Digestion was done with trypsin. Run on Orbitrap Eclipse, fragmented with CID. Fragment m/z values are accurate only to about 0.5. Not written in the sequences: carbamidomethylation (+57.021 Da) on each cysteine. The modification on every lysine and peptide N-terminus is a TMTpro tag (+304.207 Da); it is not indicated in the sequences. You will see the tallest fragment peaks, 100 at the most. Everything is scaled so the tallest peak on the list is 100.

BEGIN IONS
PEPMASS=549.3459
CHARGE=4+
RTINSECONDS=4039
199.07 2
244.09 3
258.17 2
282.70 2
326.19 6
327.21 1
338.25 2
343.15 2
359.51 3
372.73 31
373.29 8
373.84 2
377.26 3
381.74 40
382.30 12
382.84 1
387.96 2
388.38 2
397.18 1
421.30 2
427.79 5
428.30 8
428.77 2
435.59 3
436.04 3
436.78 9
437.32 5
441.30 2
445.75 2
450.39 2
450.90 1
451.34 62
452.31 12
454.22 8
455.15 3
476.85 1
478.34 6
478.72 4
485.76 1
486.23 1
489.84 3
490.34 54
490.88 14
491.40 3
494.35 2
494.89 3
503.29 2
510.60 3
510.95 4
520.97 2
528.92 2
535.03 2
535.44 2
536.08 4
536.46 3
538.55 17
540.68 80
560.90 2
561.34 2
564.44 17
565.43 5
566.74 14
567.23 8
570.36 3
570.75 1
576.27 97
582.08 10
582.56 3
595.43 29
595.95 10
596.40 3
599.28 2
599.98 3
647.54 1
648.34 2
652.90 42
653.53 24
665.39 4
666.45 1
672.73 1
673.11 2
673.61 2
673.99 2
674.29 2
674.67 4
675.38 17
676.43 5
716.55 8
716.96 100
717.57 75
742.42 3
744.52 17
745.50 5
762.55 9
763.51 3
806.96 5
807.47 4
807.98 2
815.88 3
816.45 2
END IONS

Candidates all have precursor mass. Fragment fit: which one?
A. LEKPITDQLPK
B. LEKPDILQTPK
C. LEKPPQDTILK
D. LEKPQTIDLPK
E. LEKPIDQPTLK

Choice E, LEKPIDQPTLK. Compare the matched b and y ions: 6 for A, 6 for B, 7 for C, 6 for D and 14 for E.

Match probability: 99%
What each peak is:
  451.34 y1
  564.44 y2
  665.39 y3
  762.55 y4
  381.74 y4++
  490.34 b3++
  595.43 b5++
  652.90 b6++
  716.96 b7++
  744.52 y4-H2O
  436.78 y5-H2O++
  452.31 y1 13C
  565.43 y2 13C
  666.45 y3 13C
  763.51 y4 13C